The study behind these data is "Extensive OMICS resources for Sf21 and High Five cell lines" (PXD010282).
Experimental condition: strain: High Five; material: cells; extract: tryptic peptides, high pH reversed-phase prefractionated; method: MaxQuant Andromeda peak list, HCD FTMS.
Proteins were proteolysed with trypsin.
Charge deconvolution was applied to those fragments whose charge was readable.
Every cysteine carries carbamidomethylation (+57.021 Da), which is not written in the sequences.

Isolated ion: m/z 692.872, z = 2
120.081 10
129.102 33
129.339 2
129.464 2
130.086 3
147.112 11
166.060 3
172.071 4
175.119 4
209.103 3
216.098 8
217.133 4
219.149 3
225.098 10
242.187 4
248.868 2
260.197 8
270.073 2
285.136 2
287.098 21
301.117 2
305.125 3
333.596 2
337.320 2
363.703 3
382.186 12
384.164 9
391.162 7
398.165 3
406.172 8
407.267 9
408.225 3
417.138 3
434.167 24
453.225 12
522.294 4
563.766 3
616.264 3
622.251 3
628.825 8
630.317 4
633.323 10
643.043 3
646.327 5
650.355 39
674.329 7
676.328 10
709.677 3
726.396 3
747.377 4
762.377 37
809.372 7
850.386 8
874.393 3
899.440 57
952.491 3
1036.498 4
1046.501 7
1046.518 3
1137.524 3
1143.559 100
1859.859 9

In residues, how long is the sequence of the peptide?
12 residues in total.

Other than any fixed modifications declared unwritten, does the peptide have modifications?
No, none.

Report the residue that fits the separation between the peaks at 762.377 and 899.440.
The residue matching the gap of 137.063 is histidine (H), residue mass 137.059.

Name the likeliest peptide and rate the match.
1) KLPFHAPGENFK (98%)

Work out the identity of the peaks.
147.112,y1
408.225,y3
762.377,y7
899.440,y8
1046.501,y9
1143.559,y10
628.825,y11^2+
242.187,b2
129.102,y1-H2O
130.086,y1-NH3
563.766,y10-NH3^2+
209.103,internal HA
285.136,internal FH
301.117,internal GEN
382.186,internal PFH
391.162,internal ENF
398.165,internal PGEN
453.225,internal PFHA
120.081,Imm-F

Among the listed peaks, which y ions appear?
y1, y3, y7, y8, y9, y10 and y11.

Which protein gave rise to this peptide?
Probable glutamine--tRNA ligase (LOC118263584, A0A9R0F5V4, Spodoptera frugiperda), residues 240 to 251 (not unique: other genes encoding it, 3).

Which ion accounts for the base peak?
m/z 1143.559 corresponds to y10, i.e. the last 10 residues (PFHAPGENFK), charge 1+.